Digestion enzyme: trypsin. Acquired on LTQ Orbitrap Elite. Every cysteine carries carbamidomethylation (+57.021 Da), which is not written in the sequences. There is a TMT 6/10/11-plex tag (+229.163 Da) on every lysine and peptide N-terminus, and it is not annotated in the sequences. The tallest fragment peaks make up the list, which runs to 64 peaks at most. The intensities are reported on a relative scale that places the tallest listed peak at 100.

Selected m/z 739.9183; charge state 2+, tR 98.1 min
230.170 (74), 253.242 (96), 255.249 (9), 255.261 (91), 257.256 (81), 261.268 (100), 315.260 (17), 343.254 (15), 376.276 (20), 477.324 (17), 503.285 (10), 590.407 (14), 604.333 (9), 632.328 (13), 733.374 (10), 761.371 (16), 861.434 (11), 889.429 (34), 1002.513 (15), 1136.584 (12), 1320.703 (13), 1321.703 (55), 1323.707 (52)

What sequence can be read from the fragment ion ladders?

For precursor m/z 739.9183 and charge 2+: neutral mass 1477.822 Da.

y fragments, read from the C-terminus, starting with one water and one proton (19.018):
y1 376.276: +357.258 = K(+229.16)
y2 477.324: +101.048 = T
y3 590.407: +113.083 = L/I
y ion 1136.584: +546.177 = residues left unassigned
How far from the last y ion to MH+? 342.25 = L/I with the terminal +229.16

b ladder as read from the N-terminus, with a proton (1.007) as the base:
b1 343.254: +342.247 = L/I with the terminal +229.16
b2 503.285: +160.031 = C(+57.02)
b3 632.328: +129.043 = E
b4 761.371: +129.043 = E
b5 889.429: +128.058 = Q
b6 1002.513: +113.084 = L/I
Final b -> MH+ less water: 458.31 = tentatively K(+229.16) + T, order unknown

The peptide in the match is LCEEQLTK, at 1477.822 Da by calculation. These steps cannot tell L from I.

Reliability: 99%
Peak identities: intact tag 230.17, b_5 889.43, y_1 376.28, y_2 477.32, a_1 315.26, b_4 761.37, b_6 1002.51, b_1 343.25, y_3 590.41, b_3 632.33, y_7 1136.58, a_5 861.43, a_4 733.37, b_2 503.29, a_3 604.33